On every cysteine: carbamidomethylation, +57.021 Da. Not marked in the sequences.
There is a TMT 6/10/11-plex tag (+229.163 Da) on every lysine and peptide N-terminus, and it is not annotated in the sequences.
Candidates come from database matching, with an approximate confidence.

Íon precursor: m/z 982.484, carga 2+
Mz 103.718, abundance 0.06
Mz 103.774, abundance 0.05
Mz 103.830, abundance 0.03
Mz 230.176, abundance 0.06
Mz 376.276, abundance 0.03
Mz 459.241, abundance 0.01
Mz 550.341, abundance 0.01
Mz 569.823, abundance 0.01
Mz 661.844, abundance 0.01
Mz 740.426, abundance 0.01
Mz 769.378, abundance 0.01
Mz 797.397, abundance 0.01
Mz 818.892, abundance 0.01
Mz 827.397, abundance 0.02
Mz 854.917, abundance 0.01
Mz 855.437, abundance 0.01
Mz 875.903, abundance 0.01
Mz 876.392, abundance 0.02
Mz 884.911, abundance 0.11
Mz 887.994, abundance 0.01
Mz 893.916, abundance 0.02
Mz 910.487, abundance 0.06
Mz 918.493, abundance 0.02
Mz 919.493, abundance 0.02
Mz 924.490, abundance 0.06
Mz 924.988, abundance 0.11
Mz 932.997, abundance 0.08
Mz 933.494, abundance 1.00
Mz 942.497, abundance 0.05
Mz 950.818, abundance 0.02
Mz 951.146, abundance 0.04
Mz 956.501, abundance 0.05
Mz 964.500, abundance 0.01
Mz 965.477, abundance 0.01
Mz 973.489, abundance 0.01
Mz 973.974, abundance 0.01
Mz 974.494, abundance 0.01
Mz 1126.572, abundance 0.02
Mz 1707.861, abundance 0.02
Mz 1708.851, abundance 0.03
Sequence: VAS[Phospho]RDTDLSCSSK (prob. 95%)
Formula: C71[13C]8H137N20[15N]2O31PS | Explained intensity: 56% | Backbone bonds with an ion: 5 of 12 | Protein match: EH domain-binding protein 1-like protein 1 (Ehbp1l1, Q99MS7) | Position in protein: 1381-1393 | Stretches of unproven order: V1-D5, T6-D7, S9-C10
Fragment annotation:
- 376.276: y1
- 550.341: y3
- 797.397: y5
- 910.487: y6
- 1126.572: y8
- 769.378: y12-H3PO4²⁺
- 740.426: b5-H3PO4
- 956.501: b7-H3PO4
- 933.494: p-H3PO4²⁺
- 973.974: p-NH3²⁺

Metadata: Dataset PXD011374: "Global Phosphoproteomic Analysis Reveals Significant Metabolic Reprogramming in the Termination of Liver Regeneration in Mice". In terms of species, the sample is from Mus musculus. Sample conditions: material: liver; extract: phosphopeptides (IMAC enrichment). Protease for the digest: trypsin. The peptide ions were fragmented by HCD; the mass spectrometer was Q Exactive Plus.